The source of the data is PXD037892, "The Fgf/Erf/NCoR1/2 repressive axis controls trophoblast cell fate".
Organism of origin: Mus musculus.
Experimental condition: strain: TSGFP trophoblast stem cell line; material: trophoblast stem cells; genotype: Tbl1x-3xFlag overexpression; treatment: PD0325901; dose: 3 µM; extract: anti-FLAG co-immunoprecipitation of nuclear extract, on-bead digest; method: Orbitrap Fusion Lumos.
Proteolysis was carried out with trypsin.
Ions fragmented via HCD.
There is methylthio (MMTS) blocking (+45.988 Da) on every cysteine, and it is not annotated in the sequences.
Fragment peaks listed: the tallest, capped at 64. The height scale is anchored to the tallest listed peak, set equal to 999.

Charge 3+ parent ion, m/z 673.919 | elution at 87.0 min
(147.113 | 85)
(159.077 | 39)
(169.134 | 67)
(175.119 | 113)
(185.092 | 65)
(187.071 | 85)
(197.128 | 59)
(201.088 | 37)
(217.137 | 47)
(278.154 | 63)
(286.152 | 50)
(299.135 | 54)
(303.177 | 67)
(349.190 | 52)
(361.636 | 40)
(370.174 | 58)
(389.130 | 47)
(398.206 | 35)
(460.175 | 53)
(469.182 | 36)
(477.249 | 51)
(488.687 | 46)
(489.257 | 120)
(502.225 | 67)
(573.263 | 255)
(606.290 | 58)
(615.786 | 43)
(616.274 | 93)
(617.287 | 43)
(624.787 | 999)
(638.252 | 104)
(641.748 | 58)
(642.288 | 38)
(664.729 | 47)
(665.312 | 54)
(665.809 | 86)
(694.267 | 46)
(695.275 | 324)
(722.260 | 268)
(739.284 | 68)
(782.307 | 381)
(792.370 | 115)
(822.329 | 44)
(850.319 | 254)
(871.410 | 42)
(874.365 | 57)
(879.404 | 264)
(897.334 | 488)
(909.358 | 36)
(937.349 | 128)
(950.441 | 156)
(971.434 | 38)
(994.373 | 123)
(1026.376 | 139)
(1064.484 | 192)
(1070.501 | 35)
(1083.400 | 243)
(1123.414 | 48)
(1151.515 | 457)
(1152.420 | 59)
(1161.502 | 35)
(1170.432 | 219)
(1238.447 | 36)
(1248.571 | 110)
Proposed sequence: ERTDACQSGEDSGCWQR (confidence 0.99)
Molecular formula: C76H118N26O31S4; Explained intensity: 52%; Protein match: Bromodomain-containing protein 7 (Brd7, O88665); Position in protein: 258-274; Neutral mass: 2018.735 Da; Residues whose order the peaks leave open: E1-R2, T3-D4
Annotation: 159.077 int(DA-CO), 175.119 y1, 187.071 int(DA), 286.152 b2, 303.177 y2, 361.636 b6++, 370.174 b3-NH3, 389.130 int(SGED), 460.175 b8-H2O++, 469.182 b8++, 488.687 b9-H2O++, 489.257 y3, 502.225 b4, 573.263 b5, 638.252 y4, 694.267 a6, 695.275 y5, 722.260 b6, 782.307 y6, 822.329 a7, 850.319 b7, 897.334 y7, 909.358 a8, 937.349 b8, 994.373 b9, 1026.376 y8, 1083.400 y9, 1123.414 b10, 1152.420 y10-H2O, 1170.432 y10, 1238.447 b11
Probable co-eluting peptide: VPSNASWEQAMK/2 at m/z 674.32, with 147.113 y1, 197.128 b2, 278.154 y2, 349.190 y3, 398.206 b4, 477.249 y4, 606.290 y5, 792.370 y6, 879.404 y7, 950.441 y8, 1064.484 y9, 1151.515 y10, 1248.571 y11